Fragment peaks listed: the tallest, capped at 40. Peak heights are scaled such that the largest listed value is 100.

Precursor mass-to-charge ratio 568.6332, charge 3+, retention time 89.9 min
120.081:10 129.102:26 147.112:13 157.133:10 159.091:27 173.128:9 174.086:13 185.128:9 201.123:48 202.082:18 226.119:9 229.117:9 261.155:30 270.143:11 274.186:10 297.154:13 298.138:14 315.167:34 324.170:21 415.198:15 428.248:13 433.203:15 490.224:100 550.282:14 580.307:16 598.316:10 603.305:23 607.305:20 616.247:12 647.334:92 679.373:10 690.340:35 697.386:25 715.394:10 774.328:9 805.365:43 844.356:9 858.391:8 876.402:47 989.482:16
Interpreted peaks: 147.112 y1, 261.155 y2, 433.203 y4, 490.224 y5, 603.305 y6, 690.340 y7, 805.365 y8, 876.402 y9, 989.482 y10, 202.082 b2, 315.167 b3, 428.248 b4, 715.394 b7, 129.102 y1-H2O, 858.391 y9-H2O, 297.154 b3-H2O, 298.138 b3-NH3, 598.316 b6-H2O, 697.386 b7-H2O, 174.086 a2, 157.133 internal LA-CO, 173.128 internal SL-CO, 185.128 internal LA, 201.123 internal SL
Call: NSLLTSVLADSLGGDNK
Confidence: secure
Alternative assignments: none close
Precursor error: +2.4 ppm; Backbone bonds with an ion: 12 of 16; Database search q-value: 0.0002; Measured neutral mass: 1702.878 Da; Residues the ladder does not order: N1-S2, T5-V7, G14-D15

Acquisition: Organism of origin: Marchantia polymorpha. Conditions of this sample: run type: fraction series; material: thallus with rhizoids; pooled conditions: Tak-1, Tak-2, Mpfer-1, Mpmri-1; extract: strong cation exchange fractionation; fraction: SCX fraction 6. Peptides were produced with trypsin as the protease. Fragmentation: HCD; instrument: Q Exactive Plus.